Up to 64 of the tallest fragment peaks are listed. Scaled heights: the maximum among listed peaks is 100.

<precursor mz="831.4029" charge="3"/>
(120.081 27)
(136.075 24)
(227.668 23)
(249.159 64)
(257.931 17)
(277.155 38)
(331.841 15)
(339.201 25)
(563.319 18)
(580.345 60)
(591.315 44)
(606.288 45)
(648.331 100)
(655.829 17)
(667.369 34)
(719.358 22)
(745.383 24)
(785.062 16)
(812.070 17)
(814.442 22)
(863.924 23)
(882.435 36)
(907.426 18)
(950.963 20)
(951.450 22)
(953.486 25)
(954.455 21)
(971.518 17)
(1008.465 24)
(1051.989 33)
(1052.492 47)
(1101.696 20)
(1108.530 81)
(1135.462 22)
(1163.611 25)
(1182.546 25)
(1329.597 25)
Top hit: YILSDSSPAPEFPLAYLTSENR, carrying a sodium ion in place of a proton (+21.982 Da) at an undetermined site (90%)
Species: Homo sapiens; Precursor neutral mass: 2491.187 Da
Peaks accounted for: 120.081 [immonium F]; 136.075 [immonium Y]; 249.159 [a2]; 277.155 [b2]; 606.288 [y5]; 655.829 [y11(2+)]; 719.358 [y6]; 863.924 [y15(2+)]; 882.435 [y7]; 907.426 [y16(2+)]; 950.963 [y17(2+)]; 953.486 [y8]; 1008.465 [y18(2+)]; 1051.989 [y19(2+)]; 1052.492 [y19(2+) isotope]; 1108.530 [y20(2+)]; 1163.611 [y10]; 1182.546 [b11]; 1329.597 [b12]

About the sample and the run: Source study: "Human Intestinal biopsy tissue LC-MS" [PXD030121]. This sample is of Homo sapiens origin. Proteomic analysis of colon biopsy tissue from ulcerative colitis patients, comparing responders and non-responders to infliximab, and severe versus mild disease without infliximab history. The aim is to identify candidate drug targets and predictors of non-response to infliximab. Experimental condition: material: colon biopsy tissue; clinical group: severe ulcerative colitis; treatment: none (no infliximab history). Digestion: trypsin. Fragmentation by HCD; spectra measured on Orbitrap Exploris 480.